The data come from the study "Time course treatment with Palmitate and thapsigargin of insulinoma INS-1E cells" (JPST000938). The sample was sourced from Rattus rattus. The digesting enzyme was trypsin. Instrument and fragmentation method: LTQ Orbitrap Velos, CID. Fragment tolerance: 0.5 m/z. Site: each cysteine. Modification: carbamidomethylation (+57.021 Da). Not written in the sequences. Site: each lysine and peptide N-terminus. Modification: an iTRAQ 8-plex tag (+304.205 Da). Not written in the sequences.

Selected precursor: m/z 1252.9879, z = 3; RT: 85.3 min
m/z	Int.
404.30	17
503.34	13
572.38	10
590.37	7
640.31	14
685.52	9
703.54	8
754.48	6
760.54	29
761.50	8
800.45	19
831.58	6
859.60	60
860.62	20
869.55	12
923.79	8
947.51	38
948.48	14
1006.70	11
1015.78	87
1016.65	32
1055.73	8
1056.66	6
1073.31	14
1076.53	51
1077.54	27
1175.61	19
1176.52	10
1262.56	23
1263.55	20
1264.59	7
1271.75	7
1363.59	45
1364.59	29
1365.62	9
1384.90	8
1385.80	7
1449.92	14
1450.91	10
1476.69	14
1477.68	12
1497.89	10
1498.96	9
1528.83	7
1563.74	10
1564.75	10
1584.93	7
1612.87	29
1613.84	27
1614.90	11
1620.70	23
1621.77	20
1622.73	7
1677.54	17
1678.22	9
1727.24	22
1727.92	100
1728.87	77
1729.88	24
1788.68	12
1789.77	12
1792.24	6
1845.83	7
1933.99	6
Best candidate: VVSIGVPVSELLDDPSGPAGSLTSVEFCGGTHLR (99%)
Modified residues: only the fixed ones | Molecular formula: C157[13C]7H266N43[15N]O54S | Theoretical neutral mass: 3755.9347 Da | Matched intensity: 84% | Cleavages seen: 24 of 33 | Order taken from the database: P7-V8, S9-E10, P15-S16, G17-A19, G29-L33
Explained peaks: 1727.92 (b(14)), 1015.78 (y(20)^2), 1728.87 (b(14)+i), 859.60 (b(6)), 1076.53 (y(9)), 1363.59 (y(12)), 947.51 (y(8)), 760.54 (b(5)), 1364.59 (y(12)+i), 1612.87 (b(13)), 1613.84 (b(13)+i), 1077.54 (y(9)+i), 1620.70 (y(15)), 1262.56 (y(11)), 1263.55 (y(11)+i), 860.62 (b(6)+i), 1621.77 (y(15)+i), 1175.61 (y(10)), 800.45 (y(7)), 404.30 (b(1)), 1677.54 (y(33)^2), 948.48 (y(8)+i), 640.31 (y(6)), 1476.69 (y(13)), 1449.92 (y(28)^2), 1073.31 (y(21)^2), 503.34 (b(2)), 1477.68 (y(13)+i), 1006.70 (y(20)-H2O^2), 1563.74 (y(14)), 1497.89 (b(12)), 572.38 (b(3)-H2O), 1176.52 (y(10)+i), 1564.75 (y(14)+i), 685.52 (b(4)-H2O), 1498.96 (b(12)+i), 923.79 (y(18)^2), 761.50 (b(5)+i), 703.54 (b(4)), 1055.73 (b(8)), 1384.90 (b(11)), 1385.80 (b(11)+i), 1845.83 (y(18)), 1271.75 (b(10)), 590.37 (b(3)), 831.58 (a(6)), 1056.66 (b(8)+i), 1792.24 (b(33)^2)